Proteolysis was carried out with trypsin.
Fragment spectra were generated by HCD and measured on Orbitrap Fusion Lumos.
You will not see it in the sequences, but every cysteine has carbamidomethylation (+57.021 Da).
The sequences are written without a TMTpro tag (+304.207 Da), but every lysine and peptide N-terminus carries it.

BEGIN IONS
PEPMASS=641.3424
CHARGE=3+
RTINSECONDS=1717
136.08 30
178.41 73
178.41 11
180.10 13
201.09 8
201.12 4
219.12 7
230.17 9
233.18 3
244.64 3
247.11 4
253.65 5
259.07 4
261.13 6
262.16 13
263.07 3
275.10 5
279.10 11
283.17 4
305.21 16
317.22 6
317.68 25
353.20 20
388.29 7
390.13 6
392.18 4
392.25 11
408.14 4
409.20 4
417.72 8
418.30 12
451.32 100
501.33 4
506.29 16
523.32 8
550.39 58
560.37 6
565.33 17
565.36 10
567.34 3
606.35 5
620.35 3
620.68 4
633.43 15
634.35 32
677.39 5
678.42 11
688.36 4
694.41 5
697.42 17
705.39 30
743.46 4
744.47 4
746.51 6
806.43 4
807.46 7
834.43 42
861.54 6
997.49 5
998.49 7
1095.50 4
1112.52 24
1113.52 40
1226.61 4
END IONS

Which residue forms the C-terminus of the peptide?
Residue: lysine (K).

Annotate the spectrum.
451.32 -> y1+ +K | 550.39 -> y2+ +V | 697.42 -> y3+ +M[+15.9949] | 392.25 -> b1+ +S | 506.29 -> b2+ +N | 634.35 -> b3+ +Q | 705.39 -> b4+ +A | 834.43 -> b5+ +E | 997.49 -> b6+ +Y | 1112.52 -> b7+ +D | 633.43 -> y3-CH4SO+ | 746.51 -> y4-CH4SO+ | 861.54 -> y5-CH4SO+ | 688.36 -> b4-NH3+ | 606.35 -> a3+ | 677.39 -> a4+ | 806.43 -> a5+ | 201.09 -> int(AE) | 261.13 -> int(LM[+15.9949]) | 279.10 -> int(YD) | 390.13 -> int(EYD-H2O) | 392.18 -> int(YDL) | 408.14 -> int(EYD) | 136.08 -> immonium Y | 305.21 -> whole tag

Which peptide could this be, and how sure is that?
1) SNQAEYDLM[+15.9949]VK, confident